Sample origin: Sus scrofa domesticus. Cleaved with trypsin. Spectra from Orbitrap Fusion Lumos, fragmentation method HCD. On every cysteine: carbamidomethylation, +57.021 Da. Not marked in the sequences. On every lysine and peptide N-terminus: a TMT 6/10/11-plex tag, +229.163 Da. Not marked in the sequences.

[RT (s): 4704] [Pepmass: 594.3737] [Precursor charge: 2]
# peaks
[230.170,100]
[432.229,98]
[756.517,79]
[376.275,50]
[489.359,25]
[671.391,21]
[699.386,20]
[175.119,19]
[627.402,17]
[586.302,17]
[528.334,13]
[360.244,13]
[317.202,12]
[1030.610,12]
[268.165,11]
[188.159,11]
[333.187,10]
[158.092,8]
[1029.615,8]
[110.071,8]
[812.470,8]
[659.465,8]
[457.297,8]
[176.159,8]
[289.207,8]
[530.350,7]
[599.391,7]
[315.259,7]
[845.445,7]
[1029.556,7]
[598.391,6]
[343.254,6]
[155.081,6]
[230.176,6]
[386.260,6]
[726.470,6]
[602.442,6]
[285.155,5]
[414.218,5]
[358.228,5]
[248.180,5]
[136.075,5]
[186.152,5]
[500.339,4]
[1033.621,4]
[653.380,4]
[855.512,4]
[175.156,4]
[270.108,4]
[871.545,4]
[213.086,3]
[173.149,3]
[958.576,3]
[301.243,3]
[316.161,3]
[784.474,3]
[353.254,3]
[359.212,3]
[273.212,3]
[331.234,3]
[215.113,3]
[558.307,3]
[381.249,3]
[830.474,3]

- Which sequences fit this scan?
  SDPGIIK
Estimated confidence: 0.99

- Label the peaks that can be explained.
  155.081 -> internal-PG, 213.086 -> internal-DP, 230.170 -> tag ion, 268.165 -> internal-PGI, 270.108 -> internal-DPG, 289.207 -> a1, 317.202 -> b1, 376.275 -> y1, 381.249 -> internal-PGII, 414.218 -> b2-H2O, 432.229 -> b2, 489.359 -> y2, 558.307 -> a4, 586.302 -> b4, 602.442 -> y3, 659.465 -> y4, 671.391 -> a5, 699.386 -> b5, 756.517 -> y5, 784.474 -> a6, 812.470 -> b6, 871.545 -> y6

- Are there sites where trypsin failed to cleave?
  No missed sites.